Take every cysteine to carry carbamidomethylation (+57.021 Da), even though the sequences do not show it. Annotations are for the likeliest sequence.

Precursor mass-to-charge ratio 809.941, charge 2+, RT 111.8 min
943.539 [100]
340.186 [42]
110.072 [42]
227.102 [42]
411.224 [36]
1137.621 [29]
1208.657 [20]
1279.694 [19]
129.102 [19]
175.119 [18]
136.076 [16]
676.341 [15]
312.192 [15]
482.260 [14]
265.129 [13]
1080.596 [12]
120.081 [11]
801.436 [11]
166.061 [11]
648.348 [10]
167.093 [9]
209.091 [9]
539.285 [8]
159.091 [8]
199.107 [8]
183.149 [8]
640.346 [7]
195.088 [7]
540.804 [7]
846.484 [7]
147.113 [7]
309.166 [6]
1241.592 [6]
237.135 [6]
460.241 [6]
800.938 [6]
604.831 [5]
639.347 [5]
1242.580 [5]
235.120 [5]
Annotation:
| m/z | ion |
|---|---|
| 110.072 | imm. H |
| 167.093 | int GH-CO |
| 175.119 | y1 |
| 195.088 | int GH |
| 199.107 | a2 |
| 209.091 | b2-H2O |
| 227.102 | b2 |
| 235.120 | int HP |
| 312.192 | a3 |
| 340.186 | b3 |
| 411.224 | b4 |
| 482.260 | b5 |
| 539.285 | b6 |
| 540.804 | y9++ |
| 604.831 | y11++ |
| 640.346 | y12++ |
| 648.348 | a7 |
| 676.341 | b7 |
| 800.938 | parent-H2O++ |
| 846.484 | y7 |
| 943.539 | y8 |
| 1080.596 | y9 |
| 1137.621 | y10 |
| 1208.657 | y11 |
| 1279.694 | y12 |
Hits: {"[Formyl]-TPIAAGHPSMNLLLR": 0.85, "T[Formyl]PIAAGHPSMNLLLR": 0.05}
Localization is not certain.
Matched intensity: 78%
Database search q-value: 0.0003
Order not shown by the fragments: T1-P2, S9-L14

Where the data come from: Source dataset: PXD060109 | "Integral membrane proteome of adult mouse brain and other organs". Sample origin: Mus musculus. Label-free quantitative proteomics of integral membrane fractions from brain and other organs of adult wild-type mice, used to compare the abundance of calcium transport systems (PMCA, NCX, SERCA) across tissues. There is one run per tissue. Sample conditions: genotype: wild type; material: heart; extract: integral membrane fraction (carbonate-extracted); time: adult. enzyme=trypsin.